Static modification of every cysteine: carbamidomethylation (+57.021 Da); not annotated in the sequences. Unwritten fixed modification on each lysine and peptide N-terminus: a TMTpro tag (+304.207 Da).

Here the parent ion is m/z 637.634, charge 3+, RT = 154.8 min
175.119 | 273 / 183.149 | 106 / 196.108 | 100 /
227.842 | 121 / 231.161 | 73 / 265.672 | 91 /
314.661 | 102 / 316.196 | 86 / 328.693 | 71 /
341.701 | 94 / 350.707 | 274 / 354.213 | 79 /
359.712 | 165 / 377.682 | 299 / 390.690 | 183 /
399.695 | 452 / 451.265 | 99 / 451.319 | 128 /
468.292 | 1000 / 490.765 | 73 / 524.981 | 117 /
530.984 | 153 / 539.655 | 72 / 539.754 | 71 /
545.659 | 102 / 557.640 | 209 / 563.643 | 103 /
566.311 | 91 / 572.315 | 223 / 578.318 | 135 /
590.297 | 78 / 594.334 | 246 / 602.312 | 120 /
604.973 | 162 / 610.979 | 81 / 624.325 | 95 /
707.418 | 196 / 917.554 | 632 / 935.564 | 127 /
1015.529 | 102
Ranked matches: {"RS[Phospho]TS[Phospho]PIIGS[Phospho]PPVR": "toss-up, 55%"}
What each peak is: 175.119 is y1; 231.161 is b1^2; 265.672 is b2-H3PO4^2; 314.661 is b2^2; 316.196 is b3-H3PO4^2; 354.213 is y3-NH3; 399.695 is b4-H3PO4^2; 451.265 is y4-NH3; 468.292 is y4; 594.334 is y6-H3PO4; 604.973 is precursor-H3PO4^3; 707.418 is y7-H3PO4; 917.554 is y9-H3PO4; 1015.529 is y9

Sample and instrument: Species sampled: Homo sapiens. Sample details: method: TMTpro 18-plex, Orbitrap HCD MS2. The enzyme used for digestion was trypsin. Fragmentation technique: HCD.